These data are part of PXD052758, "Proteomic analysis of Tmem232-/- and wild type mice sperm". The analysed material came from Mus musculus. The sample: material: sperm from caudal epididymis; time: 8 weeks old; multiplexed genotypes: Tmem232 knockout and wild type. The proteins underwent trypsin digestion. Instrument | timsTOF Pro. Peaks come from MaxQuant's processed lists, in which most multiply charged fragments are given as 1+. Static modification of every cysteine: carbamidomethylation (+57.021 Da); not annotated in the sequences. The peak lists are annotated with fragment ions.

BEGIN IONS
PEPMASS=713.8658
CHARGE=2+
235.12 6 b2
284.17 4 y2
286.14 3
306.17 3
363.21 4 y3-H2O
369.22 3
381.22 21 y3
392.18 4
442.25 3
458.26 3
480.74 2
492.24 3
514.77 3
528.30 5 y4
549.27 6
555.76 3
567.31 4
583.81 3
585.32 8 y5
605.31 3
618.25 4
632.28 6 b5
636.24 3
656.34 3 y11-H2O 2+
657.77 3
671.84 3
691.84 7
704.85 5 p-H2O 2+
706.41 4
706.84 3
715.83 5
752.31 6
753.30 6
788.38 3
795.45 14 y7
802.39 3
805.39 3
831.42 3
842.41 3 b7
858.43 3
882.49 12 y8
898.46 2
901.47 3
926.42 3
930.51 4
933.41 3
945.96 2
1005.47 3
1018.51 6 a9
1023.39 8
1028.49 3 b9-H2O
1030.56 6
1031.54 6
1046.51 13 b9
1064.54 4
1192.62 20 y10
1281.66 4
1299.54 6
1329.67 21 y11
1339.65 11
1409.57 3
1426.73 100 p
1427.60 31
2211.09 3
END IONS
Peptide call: PHYFSPIGFPHK, 99%
Modifications: none
Molecular formula: C71H95N17O15
Bond coverage: 8 of 11
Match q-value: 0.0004
Protein: Clusterin (Clu, Q06890)
Position in protein: 202-213
Protein's organism: Mus musculus
Precursor neutral mass: 1425.717 Da
Termini: one end was not made by the enzyme